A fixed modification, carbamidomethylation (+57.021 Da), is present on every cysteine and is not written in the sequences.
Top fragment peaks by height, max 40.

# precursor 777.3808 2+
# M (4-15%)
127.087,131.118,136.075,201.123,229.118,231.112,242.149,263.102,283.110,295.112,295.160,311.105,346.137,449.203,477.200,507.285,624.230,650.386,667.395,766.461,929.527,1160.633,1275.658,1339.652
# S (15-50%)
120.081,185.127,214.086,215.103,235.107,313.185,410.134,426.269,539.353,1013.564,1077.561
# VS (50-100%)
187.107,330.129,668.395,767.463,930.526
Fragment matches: 185.127 y1, 313.185 y2, 426.269 y3, 539.353 y4, 668.395 y5, 767.463 y6, 930.526 y7, 1077.561 y8, 1339.652 y10, 215.103 b2, 330.129 b3, 477.200 b4, 624.230 b5, 650.386 y5-H2O, 1013.564 y8-CH4SO, 1160.633 y9-CH4SO, 1275.658 y10-CH4SO, 187.107 a2, 449.203 a4, 201.123 int(VE-CO), 229.118 int(VE), 235.107 int(DF-CO), 242.149 int(IQ), 263.102 int(DF), 283.110 int(M[+15.9949]Y-CO), 295.112 int(FM[+15.9949]), 311.105 int(M[+15.9949]Y), 410.134 int(DFM[+15.9949]), 120.081 immonium F, 136.075 immonium Y
Candidate: DVDFM[+15.9949]YVELIQR[+10.0083] (prob. 0.99)
Mods: oxidation on M5 and a heavy SILAC label on R12 | Chemical formula: C63[13C]6H106N12[15N]4O22S | Calculated mass: 1552.7471 Da | Error: -0.0 ppm | Intensity explained: 91% | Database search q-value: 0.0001 | From protein: DNA-dependent protein kinase catalytic subunit (PRKDC, P78527) | Protein positions: 380-391 | Order taken from the database: D1-V2

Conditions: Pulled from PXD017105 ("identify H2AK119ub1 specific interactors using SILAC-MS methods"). Biological source: Homo sapiens. Recorded for this sample: strain: HEK293T; material: nuclear extract pull-down; extract: mononucleosome pull-down, in-gel digest; bait: H2AK119ub1 mononucleosome and unmodified H2A mononucleosome mixed. The proteins were cleaved with trypsin. MS instrument: Q Exactive | fragmentation: HCD.